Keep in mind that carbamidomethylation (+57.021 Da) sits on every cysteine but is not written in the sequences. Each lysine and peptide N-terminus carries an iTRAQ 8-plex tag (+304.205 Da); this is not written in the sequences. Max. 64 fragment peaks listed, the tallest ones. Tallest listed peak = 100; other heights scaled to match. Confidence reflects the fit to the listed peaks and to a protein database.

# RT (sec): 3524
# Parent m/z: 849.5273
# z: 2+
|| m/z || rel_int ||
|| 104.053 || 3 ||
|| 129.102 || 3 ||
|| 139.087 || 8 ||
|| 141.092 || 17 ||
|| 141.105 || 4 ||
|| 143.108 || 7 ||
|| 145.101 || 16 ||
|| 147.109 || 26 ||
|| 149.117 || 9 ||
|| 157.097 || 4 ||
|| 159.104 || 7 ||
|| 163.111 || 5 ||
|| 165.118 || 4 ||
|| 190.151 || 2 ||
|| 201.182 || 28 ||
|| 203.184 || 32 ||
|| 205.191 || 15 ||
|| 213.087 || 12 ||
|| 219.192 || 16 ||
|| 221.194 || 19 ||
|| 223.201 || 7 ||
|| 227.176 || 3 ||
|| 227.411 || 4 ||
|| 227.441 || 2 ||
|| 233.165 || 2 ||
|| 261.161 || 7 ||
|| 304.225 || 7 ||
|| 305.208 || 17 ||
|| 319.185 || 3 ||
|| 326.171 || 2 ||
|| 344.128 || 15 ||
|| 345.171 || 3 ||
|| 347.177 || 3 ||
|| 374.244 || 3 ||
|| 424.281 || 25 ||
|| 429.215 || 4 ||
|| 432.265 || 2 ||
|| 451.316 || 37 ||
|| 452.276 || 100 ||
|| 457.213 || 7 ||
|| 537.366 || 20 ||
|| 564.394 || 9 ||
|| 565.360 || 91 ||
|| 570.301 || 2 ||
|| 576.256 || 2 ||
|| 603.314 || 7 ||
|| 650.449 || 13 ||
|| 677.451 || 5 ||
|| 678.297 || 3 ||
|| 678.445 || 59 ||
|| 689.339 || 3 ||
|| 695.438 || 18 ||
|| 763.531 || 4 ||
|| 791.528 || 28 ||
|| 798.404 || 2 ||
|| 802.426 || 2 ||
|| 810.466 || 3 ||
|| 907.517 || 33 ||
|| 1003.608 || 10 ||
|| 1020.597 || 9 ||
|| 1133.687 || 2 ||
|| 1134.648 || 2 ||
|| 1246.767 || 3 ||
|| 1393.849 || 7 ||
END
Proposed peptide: FLILPDMLK 0.99
Monoisotopic mass: 1697.0411 Da; Precursor error: -0.6 ppm; Backbone bonds with an ion: 8 of 8; Protein's organism: Capra hircus; Neutral mass: 1697.040 Da; Order taken from the database: none
Ion assignments:
immonium M: 104.053
int(PD): 213.087
int(LI): 227.176
whole tag: 305.208
int(LPD): 326.171
int(PDM): 344.128
a1: 424.281
y1: 451.316
b1: 452.276
a2: 537.366
y2: 564.394
b2: 565.360
a3: 650.449
b3: 678.445
y3: 695.438
a4: 763.531
b4: 791.528
y4: 810.466
y5: 907.517
b6: 1003.608
y6: 1020.597
y7: 1133.687
b7: 1134.648
y8: 1246.767

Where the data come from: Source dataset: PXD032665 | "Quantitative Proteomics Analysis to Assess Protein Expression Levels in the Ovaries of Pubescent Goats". Species: Capra hircus. Sample conditions: strain: Anhui white goat; material: ovary; itraq mix: prepubertal and pubertal ovaries. The proteins had been digested by trypsin. The measurements were made on Q Exactive HF.